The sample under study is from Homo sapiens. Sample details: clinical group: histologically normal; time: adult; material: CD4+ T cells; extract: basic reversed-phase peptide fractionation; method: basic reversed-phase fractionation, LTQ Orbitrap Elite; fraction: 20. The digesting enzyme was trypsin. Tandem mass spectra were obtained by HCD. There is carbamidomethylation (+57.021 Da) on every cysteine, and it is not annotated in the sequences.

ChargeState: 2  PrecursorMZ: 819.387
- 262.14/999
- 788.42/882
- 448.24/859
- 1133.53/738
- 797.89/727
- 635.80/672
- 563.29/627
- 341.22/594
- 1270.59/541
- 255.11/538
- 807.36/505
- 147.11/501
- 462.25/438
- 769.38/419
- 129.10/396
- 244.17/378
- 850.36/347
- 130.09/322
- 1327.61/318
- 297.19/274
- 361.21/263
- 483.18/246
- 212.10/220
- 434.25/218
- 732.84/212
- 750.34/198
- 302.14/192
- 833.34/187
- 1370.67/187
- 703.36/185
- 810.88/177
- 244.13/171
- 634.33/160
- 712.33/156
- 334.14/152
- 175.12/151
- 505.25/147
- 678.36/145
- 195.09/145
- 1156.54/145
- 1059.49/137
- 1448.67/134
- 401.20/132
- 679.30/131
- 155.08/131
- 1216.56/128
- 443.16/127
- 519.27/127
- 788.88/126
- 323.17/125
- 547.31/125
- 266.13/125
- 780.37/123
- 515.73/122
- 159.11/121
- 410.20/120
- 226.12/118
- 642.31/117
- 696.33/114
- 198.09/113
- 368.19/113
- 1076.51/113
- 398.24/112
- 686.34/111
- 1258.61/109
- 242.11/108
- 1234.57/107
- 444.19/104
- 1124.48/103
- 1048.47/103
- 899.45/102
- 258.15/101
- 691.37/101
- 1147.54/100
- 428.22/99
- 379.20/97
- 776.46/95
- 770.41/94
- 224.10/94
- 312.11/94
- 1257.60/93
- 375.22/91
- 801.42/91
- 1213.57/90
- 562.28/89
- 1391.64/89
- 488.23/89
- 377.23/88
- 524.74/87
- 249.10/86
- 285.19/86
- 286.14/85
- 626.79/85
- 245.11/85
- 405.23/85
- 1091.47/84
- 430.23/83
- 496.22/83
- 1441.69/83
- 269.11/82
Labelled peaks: 129.10 y1-H2O; 130.09 y1-NH3; 147.11 y1; 155.08 internal PG; 195.09 internal HG; 198.09 b2; 224.10 internal PGS-H2O; 226.12 internal QP; 242.11 internal PGS; 244.13 y2-H2O; 245.11 y2-NH3; 255.11 b3; 262.14 y2; 302.14 internal SVD; 361.21 y3; 368.19 b4; 401.20 internal VSVD; 405.23 internal PGLH; 428.22 internal PGSVS; 430.23 y4-H2O; 448.24 y4; 462.25 internal PGLHG; 483.18 internal HGCQ; 505.25 b5; 547.31 y5; 562.28 b6; 626.79 y12-H2O++; 635.80 y12++; 691.37 y7; 712.33 y14-NH3++; 769.38 y15++; 770.41 y8-H2O; 788.42 y8; 810.88 p-NH3++; 833.34 b8-NH3; 850.36 b8; 899.45 y9-NH3; 1076.51 y10; 1091.47 b11; 1133.53 y11; 1270.59 y12
Peptide matches:
#1 (carb)-GPGLHGCQPGSVSVDK (99%)
Modifications: carbamylation on the N-terminus
Measured neutral mass: 1636.759 Da
Residues whose order the peaks leave open: C7-Q8, G10-S11